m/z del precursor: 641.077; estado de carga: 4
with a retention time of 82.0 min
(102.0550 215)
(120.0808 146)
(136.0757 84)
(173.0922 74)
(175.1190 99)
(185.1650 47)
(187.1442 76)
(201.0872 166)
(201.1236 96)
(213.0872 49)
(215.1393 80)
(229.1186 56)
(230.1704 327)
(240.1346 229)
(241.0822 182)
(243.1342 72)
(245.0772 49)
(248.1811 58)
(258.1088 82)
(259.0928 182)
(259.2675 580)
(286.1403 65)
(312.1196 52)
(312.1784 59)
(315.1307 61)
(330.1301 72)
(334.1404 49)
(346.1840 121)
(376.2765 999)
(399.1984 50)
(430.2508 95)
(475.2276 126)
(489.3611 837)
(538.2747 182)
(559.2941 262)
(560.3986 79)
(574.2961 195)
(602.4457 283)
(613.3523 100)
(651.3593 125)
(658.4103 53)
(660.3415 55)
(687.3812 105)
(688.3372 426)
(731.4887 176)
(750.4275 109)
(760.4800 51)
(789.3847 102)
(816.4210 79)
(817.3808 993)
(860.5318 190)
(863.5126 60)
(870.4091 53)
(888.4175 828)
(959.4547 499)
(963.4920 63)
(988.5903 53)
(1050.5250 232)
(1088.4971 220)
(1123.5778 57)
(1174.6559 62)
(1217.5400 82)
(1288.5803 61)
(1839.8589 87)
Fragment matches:
y1 376.2765
y2 489.3611
y3 602.4457
y4 731.4887
y5 860.5318
y6 988.5903
y8 1174.6559
b2 430.2508
b3 559.2941
b4 688.3372
b5 817.3808
b6 888.4175
b7 959.4547
b8 1088.4971
b9 1217.5400
b10 1288.5803
b6-18 870.4091
a4 660.3415
a5 789.3847
internal AE-28 173.0922
internal AE 201.0872
internal EL-28 215.1393
internal EE-18 241.0822
internal EL 243.1342
internal QE 258.1088
internal EE 259.0928
internal AVD 286.1403
internal AEE-18 312.1196
internal DAQ 315.1307
internal AEE 330.1301
imm. E 102.0550
intact tag 230.1704
Sequences that fit:
- [TMT6plex]-EAEEEAAEEAVDAQEELLK[TMT6plex] - near certain, 99%
PTMs: a TMT 6/10/11-plex tag on the N-terminus and a TMT 6/10/11-plex tag on K19 | Calculated monoisotopic mass: 2560.2798 Da | Explained intensity: 69% | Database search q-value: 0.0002 | Measured neutral mass: 2560.279 Da

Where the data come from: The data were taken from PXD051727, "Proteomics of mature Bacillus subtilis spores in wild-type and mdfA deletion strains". Organism of origin: Bacillus subtilis PY79. Conditions of this sample: strain: PY79; material: mature spores; extract: high pH reversed-phase peptide fraction; fraction: 1. The sample was digested using trypsin. These spectra were measured on Orbitrap Fusion.